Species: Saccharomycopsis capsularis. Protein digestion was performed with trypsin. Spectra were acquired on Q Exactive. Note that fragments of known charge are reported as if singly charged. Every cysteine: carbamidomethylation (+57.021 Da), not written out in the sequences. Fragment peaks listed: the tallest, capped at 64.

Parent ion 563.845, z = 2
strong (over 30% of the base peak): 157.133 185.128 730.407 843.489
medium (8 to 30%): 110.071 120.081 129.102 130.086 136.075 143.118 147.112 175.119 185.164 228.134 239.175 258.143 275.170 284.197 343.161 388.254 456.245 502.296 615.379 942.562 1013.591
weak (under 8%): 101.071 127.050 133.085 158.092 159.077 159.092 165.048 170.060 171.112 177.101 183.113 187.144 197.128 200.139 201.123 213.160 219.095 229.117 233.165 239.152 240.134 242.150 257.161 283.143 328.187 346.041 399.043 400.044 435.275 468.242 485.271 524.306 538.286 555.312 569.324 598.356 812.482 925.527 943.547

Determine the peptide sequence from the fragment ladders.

Precursor m/z = 563.845, charge = 2+, neutral mass = 1125.675 Da.

y fragments, read from the C-terminus, starting with one water and one proton (19.018):
y1 147.112: +128.094 = K
y2 275.170: +128.058 = Q
y3 388.254: +113.084 = L/I
y4 502.296: +114.042 = N
y5 615.379: +113.083 = L/I
y6 730.407: +115.028 = D
y7 843.489: +113.082 = L/I
y8 942.562: +99.073 = V
y9 1013.591: +71.029 = A
Whole peptide (MH+) minus the last y ion: 113.09 = L/I

b ions read from the N-terminal end; the starting point is a proton (1.007):
b2 185.128: +184.121 = tentatively A + L/I, order unknown
b3 284.197: +99.069 = V

The matched peptide reads IAVLDINLQK and has a calculated mass of 1125.676 Da. These steps cannot tell L from I.

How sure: 99%
Peak labels:
- 101.07: imm Q
- 129.10: y1-H2O
- 130.09: y1-NH3
- 143.12: internal AV-CO
- 147.11: y1
- 157.13: a2
- 171.11: internal AV
- 185.13: b2
- 185.16: internal VL-CO
- 200.14: internal IN-CO
- 201.12: internal LD-CO
- 213.16: internal VL
- 228.13: internal IN
- 229.12: internal LD
- 242.15: internal LQ
- 257.16: y2-H2O
- 258.14: y2-NH3
- 275.17: y2
- 284.20: b3
- 328.19: internal VLD
- 343.16: internal DIN
- 388.25: y3
- 456.25: internal LDIN
- 485.27: y4-NH3
- 502.30: y4
- 598.36: y5-NH3
- 615.38: y5
- 730.41: y6
- 843.49: y7
- 925.53: y8-NH3
- 942.56: y8
- 1013.59: y9